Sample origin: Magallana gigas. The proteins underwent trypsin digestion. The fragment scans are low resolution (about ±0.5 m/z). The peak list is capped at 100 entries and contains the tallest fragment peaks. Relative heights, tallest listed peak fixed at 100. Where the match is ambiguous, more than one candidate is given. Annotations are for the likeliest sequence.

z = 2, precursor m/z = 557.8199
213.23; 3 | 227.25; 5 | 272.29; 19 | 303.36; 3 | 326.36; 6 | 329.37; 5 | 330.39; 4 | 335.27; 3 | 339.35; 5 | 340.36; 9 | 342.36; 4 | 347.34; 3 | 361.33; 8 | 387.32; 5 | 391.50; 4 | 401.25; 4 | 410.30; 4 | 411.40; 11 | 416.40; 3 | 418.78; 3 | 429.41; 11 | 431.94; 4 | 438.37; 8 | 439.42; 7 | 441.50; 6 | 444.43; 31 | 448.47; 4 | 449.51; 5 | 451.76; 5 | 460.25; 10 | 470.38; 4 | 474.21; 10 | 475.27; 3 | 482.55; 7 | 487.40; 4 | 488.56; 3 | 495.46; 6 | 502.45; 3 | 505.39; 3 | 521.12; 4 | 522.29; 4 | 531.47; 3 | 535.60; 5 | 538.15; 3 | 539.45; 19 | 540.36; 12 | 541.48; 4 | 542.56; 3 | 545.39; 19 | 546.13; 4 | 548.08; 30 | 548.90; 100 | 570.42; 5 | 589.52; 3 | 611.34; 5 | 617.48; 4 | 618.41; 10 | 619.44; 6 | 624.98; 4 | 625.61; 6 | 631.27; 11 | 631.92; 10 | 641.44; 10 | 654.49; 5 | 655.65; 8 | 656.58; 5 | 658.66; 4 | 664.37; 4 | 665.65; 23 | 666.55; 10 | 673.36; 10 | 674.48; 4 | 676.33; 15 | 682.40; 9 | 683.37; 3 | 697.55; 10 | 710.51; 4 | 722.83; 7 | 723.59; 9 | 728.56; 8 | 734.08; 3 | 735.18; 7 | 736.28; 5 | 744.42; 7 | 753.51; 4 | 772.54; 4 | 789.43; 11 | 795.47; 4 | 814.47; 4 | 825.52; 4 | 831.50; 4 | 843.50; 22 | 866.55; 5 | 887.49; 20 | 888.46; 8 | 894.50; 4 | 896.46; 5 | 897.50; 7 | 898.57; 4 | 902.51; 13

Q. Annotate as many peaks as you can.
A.
* 213.23 = b2
* 272.29 = y2
* 326.36 = b3
* 387.32 = y3
* 411.40 = a4
* 474.21 = y4
* 475.27 = y4 iso1
* 545.39 = y5
* 548.90 = precursor-18^2
* 570.42 = b5
* 641.44 = b6
* 676.33 = y6
* 710.51 = b7-18
* 728.56 = b7
* 789.43 = y7
* 825.52 = b8-18
* 843.50 = b8
* 902.51 = y8

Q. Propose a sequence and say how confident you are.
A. {"VIILMASDPR": "firm, 99%"}

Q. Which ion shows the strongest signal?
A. m/z 548.90 represents precursor-18^2, namely the whole peptide after loss of water.